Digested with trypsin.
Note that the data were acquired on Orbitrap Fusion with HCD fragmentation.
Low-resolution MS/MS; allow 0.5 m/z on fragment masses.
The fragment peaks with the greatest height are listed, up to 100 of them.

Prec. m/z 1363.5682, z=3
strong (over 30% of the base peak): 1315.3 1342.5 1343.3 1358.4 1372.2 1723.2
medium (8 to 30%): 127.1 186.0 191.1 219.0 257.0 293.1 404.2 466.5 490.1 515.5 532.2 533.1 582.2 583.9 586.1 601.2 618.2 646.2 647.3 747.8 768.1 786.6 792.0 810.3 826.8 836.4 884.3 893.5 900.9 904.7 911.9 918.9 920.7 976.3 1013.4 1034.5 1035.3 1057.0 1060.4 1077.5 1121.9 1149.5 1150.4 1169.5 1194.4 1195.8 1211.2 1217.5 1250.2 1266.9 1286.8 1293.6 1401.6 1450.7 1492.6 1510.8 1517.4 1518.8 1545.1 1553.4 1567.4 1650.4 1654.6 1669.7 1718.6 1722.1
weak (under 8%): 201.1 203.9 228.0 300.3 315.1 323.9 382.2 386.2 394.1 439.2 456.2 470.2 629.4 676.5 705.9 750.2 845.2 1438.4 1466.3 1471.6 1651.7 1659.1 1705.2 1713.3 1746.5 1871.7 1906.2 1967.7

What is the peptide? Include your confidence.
{"M(ox)AGQEIPEEGREVEEFSEEEDADDSDDSEAEKQSQK": "99%"}

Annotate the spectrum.
191.1 a_2; 201.1 b_2-H2O; 219.0 b_2; 257.0 y_2-H2O; 386.2 b_4-H2O; 404.2 b_4; 490.1 y_4; 533.1 b_5; 601.2 y_5-NH3; 618.2 y_5; 629.4 b_6-NH3; 646.2 b_6; 647.3 b_6 iso1; 676.5 y_12 2+; 786.6 b_14 2+; 826.8 y_15 2+; 884.3 y_16 2+; 1013.4 y_18 2+; 1034.5 y_9; 1121.9 y_20 2+; 1149.5 y_10; 1150.4 y_10 iso1; 1438.4 y_25 2+; 1545.1 y_27 2+; 1713.3 y_30-H2O 2+; 1722.1 y_30 2+

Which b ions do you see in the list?
b2, b4, b5, b6 and b14.

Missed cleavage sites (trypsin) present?
2, C-terminal to R11 and K32.

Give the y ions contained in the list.
y4, y5, y9, y10, y12, y15, y16, y18, y20, y25, y27 and y30.

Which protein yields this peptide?
WW domain-binding protein 11 (Wbp11, Q923D5), residues 337 to 372.